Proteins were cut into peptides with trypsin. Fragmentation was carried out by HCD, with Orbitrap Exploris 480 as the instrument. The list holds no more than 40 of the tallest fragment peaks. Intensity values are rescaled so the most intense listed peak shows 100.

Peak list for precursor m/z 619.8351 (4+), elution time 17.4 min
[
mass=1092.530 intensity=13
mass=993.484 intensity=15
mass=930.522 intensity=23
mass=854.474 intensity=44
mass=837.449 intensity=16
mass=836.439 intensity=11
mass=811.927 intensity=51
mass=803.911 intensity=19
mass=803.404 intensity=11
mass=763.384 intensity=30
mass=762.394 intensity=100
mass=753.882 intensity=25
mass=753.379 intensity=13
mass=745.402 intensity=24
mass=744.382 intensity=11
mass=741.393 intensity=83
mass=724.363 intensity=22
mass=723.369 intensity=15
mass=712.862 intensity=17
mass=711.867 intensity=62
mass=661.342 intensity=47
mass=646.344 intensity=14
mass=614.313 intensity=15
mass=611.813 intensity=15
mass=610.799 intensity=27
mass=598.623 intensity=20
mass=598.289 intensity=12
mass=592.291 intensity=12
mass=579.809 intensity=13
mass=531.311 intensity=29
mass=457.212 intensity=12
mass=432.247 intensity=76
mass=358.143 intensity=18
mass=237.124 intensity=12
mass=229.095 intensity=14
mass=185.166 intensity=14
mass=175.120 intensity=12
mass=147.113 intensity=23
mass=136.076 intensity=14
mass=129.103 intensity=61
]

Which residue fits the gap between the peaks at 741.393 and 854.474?
A difference of 113.081 is observed; it matches leucine or isoleucine (L/I), residue mass 113.084.

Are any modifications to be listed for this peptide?
None to report.

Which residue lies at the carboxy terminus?
It is lysine (K).

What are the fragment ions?
147.113 [y1]; 432.247 [y4]; 531.311 [y5]; 646.344 [y6]; 745.402 [y7]; 930.522 [y9]; 579.809 [y11^2]; 661.342 [y12^2]; 711.867 [y13^2]; 762.394 [y14^2]; 811.927 [y15^2]; 229.095 [b2]; 741.393 [b7]; 854.474 [b8]; 129.103 [y1-H2O]; 753.379 [y14-H2O^2]; 753.882 [y14-NH3^2]; 803.404 [y15-NH3^2]; 724.363 [b7-NH3]; 837.449 [b8-NH3]; 136.076 [imm(Y)]; 803.911 [y15-NH3^2 isotope]

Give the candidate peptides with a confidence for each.
NNTKPSVIVTTYNNGKVDVPSTK, probability 99%

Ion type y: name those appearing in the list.
y1, y4, y5, y6, y7, y9, y11, y12, y13, y14 and y15.

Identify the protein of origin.
Multiple sugar-binding periplasmic receptor ChvE (DEACI_0417, A0A8S0WW24), residues 327 to 349.